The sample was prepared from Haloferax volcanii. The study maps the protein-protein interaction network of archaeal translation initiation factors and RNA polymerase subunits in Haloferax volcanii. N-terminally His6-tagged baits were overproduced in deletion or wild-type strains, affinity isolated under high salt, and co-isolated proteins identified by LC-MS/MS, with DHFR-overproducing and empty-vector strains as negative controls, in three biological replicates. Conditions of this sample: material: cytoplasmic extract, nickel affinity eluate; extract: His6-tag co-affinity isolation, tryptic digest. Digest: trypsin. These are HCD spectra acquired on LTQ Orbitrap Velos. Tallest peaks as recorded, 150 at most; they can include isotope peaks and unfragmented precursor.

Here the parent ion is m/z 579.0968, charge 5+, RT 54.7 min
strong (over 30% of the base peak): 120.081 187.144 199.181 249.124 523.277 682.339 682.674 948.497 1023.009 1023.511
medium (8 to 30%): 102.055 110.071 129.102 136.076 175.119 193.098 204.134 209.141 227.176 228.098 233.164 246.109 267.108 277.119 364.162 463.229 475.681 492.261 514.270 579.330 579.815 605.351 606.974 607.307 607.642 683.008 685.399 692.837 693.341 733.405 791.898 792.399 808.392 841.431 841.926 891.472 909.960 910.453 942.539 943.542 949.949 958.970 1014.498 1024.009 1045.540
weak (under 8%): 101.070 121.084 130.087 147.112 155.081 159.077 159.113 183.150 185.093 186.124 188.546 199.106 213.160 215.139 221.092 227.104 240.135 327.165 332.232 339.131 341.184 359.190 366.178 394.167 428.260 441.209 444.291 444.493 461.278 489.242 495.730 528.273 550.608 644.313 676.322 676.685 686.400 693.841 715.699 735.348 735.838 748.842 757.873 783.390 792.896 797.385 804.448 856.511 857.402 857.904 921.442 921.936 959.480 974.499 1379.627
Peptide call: LLFETGSVPEHVIEQHREEAEEKGK
Assignment confidence: 99%
PTMs: none
Intensity explained: 48%
Measured neutral mass: 2890.448 Da
Annotated peaks: imm Q at 101.070, imm E at 102.055, imm H at 110.071, imm F at 120.081, imm F isotope at 121.084, y1-H2O at 129.102, y1-NH3 at 130.087, y1 at 147.112, y2-H2O at 186.124, a2 at 199.181, y2 at 204.134, b2 at 227.176, TGS-H2O internal at 228.098, TGS internal at 246.109, y3 at 332.232, GSVP internal at 341.184, y9 3+ at 359.190, PEH internal at 364.162, EHV internal at 366.178, y4 at 461.278, VPEH internal at 463.229, y13 3+ at 528.273, y15 3+ at 606.974, y15 3+ isotope at 607.307, y15 3+ 2nd isotope at 607.642, y6-NH3 at 644.313, y17 3+ at 682.339, y17 3+ isotope at 682.674, y17 3+ 2nd isotope at 683.008, y12 2+ at 735.348, y13-NH3 2+ at 783.390, y13 2+ at 791.898, y13 2+ isotope at 792.399, y13 2+ 2nd isotope at 792.896, y14 2+ at 841.431, y14 2+ isotope at 841.926, y15 2+ at 909.960, y16 2+ at 974.499, y17-NH3 2+ at 1014.498, y17 2+ at 1023.009, y17 2+ isotope at 1023.511, y17 2+ 2nd isotope at 1024.009